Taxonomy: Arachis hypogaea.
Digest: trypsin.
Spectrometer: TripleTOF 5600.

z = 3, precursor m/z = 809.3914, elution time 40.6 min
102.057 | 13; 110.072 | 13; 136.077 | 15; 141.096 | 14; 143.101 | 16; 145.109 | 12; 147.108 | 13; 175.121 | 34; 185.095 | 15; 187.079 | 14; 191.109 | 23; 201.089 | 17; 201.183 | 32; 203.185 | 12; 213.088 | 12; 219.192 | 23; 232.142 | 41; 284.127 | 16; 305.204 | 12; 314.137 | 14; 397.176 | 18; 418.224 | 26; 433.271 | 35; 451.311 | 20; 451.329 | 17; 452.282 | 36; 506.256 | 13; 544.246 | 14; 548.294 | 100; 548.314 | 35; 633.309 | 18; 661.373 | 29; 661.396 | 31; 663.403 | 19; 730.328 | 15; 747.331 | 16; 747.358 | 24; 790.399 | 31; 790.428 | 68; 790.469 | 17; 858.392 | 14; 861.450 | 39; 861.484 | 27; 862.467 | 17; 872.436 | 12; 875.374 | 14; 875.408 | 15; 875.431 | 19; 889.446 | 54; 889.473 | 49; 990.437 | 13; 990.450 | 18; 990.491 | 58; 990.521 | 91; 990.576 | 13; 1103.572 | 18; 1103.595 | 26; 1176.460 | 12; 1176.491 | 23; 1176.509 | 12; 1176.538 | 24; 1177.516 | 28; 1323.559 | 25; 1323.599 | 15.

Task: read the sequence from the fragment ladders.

Neutral precursor mass: 2425.152 Da, from m/z 809.3914 at charge 3+.

Start at 19.018 (water plus a proton) and follow the y series from the C-terminus:
y1 175.121: +156.103 = R
y2 232.142: +57.021 = G
y3 418.224: +186.082 = W
y5 633.309: +215.085 = a mass that would fit N + T, or Q + S
y6 747.358: +114.049 = N
y7 875.408: +128.050 = Q
y8 990.437: +115.029 = D
y 1176.509: +186.072 = a mass that would fit W, or A + D, or E + G
y 1323.559: +147.050 = F
Spacing between the final y ion and MH+: 1102.60 = an unread stretch

Reading the b ions from the N-terminus, with a proton (1.007) as the start:
b1 433.271: +432.264 = Q with the terminal +304.21
b2 548.294: +115.023 = D
b3 661.373: +113.079 = L/I
b4 790.428: +129.055 = E
b5 861.450: +71.022 = A
b6 990.491: +129.041 = E
b7 1103.595: +113.104 = L/I

From these steps alone: [+304.2054]-QDLEAELF[186.072]DQN[215.085]WGR. Any L could be I.

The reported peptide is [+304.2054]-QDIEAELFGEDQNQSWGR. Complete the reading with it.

GE weighs 186.064, for the gap of 186.072.
QS weighs 215.091, for the gap of 215.085.
Calculated mass 2425.145 Da; observed 2425.152 Da.

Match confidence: 99%
Fragment ions: 175.121 = y_1; 232.142 = y_2; 418.224 = y_3; 633.309 = y_5; 747.358 = y_6; 875.408 = y_7; 990.437 = y_8; 1176.509 = y_10; 1323.559 = y_11; 433.271 = b_1; 548.294 = b_2; 661.373 = b_3; 790.428 = b_4; 861.450 = b_5; 990.491 = b_6; 1103.595 = b_7; 730.328 = y_6-NH3; 858.392 = y_7-NH3